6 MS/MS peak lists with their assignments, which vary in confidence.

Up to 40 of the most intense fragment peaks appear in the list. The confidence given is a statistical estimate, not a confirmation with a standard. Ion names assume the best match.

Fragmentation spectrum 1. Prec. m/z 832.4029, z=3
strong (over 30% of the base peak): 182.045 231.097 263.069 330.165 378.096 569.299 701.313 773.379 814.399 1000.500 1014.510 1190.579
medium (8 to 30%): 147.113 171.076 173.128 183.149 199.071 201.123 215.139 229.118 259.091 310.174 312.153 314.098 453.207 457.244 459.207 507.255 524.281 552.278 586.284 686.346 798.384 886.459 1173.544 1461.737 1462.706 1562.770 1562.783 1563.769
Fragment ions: y1 (147.11), y6 (686.35), y7 (773.38), y8 (886.46), y9 (1000.50), y10 (1190.58), y13 (1461.74), y14 (1562.78), b2 (263.07), b3 (378.10), y10-NH3 (1173.54), b2-CH4SO (199.07), b3-CH4SO (314.10), DLT-H2O internal (312.15), DLT internal (330.17), HDSI internal (453.21), DLTE internal (459.21)
Ranking:
- DM(+15.99)DLTEVITGTLW(+3.99)NLSSHDSIK: tentative, 40%
- other: tentative, 60%

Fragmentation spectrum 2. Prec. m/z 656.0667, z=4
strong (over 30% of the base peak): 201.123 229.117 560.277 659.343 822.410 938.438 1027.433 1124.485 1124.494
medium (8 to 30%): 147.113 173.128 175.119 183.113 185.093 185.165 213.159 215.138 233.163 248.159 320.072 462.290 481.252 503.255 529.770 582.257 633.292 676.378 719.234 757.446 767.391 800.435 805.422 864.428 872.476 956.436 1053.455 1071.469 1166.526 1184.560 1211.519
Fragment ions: y1 (147.11), y2 (248.16), y4 (462.29), y6 (676.38), y7 (805.42), y8 (1027.43), y9 (1124.49), y10 (1211.52), b2 (229.12), b11 (1184.56), b11-H2O (1166.53), b19-H2O 2+ (1071.47), a2 (201.12)
Ranking:
- LDLTGPHFESSILSPC(+119.00)EDVTLTK: tentative, 40%
- other: tentative, 60%

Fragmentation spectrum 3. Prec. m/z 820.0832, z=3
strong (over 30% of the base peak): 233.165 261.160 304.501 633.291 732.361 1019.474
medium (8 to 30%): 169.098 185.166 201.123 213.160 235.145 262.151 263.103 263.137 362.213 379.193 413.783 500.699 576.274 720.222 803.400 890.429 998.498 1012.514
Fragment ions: y7 (803.40), y8 (890.43), b2 (261.16), b7 (732.36), a2 (233.17)
Ranking:
- LFPADTSPSTATKIHSPIPDM(+15.99)SK via the M+1 peak: tentative, 60%
- other: tentative, 40%

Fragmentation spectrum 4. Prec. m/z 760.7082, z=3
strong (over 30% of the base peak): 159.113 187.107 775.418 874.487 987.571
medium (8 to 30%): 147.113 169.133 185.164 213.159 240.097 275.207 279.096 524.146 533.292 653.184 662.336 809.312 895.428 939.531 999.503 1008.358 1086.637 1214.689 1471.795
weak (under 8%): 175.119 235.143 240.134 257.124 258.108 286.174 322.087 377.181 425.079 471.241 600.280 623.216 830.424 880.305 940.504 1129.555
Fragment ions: y1 (147.11), y2 (275.21), y4 (533.29), y5 (662.34), y6 (775.42), y7 (874.49), y8 (987.57), y9 (1086.64), y10 (1214.69), y12 (1471.80), b2 (187.11), b3 (286.17), b7 (809.31), a2 (159.11), VI-CO internal (185.16), VI internal (213.16), EQ-H2O internal (240.10), QQ internal (257.12), EQ internal (258.11), VC(+119.00) internal (322.09), C(+119.00)SD internal (425.08), VIEE internal (471.24), VC(+119.00)SD internal (524.15)
Ranking:
- SVVC(+119.00)SDVEQQVIVIEEEKK: fairly confident, 85%
- other: doubtful, 15%
Error: +0.1 ppm | From protein: Probable ATP-dependent RNA helicase DDX46 (DDX46, Q7L014) | Protein's organism: Homo sapiens

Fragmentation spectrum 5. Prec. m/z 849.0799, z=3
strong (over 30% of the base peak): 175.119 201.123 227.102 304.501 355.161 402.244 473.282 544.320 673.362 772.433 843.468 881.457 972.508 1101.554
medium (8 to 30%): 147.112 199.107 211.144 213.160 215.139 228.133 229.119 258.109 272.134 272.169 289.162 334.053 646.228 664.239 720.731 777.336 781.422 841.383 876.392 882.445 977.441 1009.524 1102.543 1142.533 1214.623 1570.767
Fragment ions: y1 (175.12), y2 (289.16), y3 (402.24), y4 (473.28), y5 (544.32), y6 (673.36), y7 (772.43), y8 (843.47), y9 (972.51), y10 (1101.55), y11 (1214.62), b6 (664.24), b7 (777.34), b8 (876.39), b9 (977.44), y2-NH3 (272.13), b2-H2O (334.05), b6-H2O (646.23), TP internal (199.11), VT internal (201.12), VI internal (213.16), PE internal (227.10), IN internal (228.13), VE internal (229.12), EQ internal (258.11), PEQ internal (355.16)
Ranking:
- EC(+119.00)GVGVIVTPEQIEEAVEAAINR: fairly confident, 85%
- other: doubtful, 15%
Error: -0.8 ppm | From protein: Glutamine--tRNA ligase (QARS1, P47897) | Protein's organism: Homo sapiens

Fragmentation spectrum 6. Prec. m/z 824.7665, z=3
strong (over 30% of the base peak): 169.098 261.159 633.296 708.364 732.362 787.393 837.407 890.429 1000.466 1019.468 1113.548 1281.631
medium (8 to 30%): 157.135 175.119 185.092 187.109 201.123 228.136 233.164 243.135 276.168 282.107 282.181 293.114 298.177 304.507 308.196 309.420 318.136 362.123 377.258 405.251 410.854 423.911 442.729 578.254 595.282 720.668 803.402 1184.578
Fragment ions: y1 (175.12), y2 (276.17), y4 (595.28), y5 (708.36), y6 (837.41), y7 (1000.47), y8 (1113.55), y9 (1184.58), y10 (1281.63), b7 (787.39), y4-NH3 (578.25), b3-H2O (282.11), a2 (185.09), PA internal (169.10), SL internal (201.12), EL internal (243.14), LPA internal (282.18), YE internal (293.11), PSL internal (298.18), PPL internal (308.20), PPPL internal (405.25)
Ranking:
- DPSLLNFPPPLPALYELW(+3.99)ETR: fairly confident, 85%
- other: doubtful, 15%
Error: +1.6 ppm | From protein: Delta(14)-sterol reductase LBR (LBR, Q14739) | Protein's organism: Homo sapiens

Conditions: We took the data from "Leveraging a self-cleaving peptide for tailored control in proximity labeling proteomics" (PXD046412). The sample is from Homo sapiens. Enzyme used for proteolysis: trypsin. Measurements were performed with Q Exactive HF as the instrument. These are deconvoluted peaks, so an ion of higher charge, the precursor included, can appear at its 1+ m/z.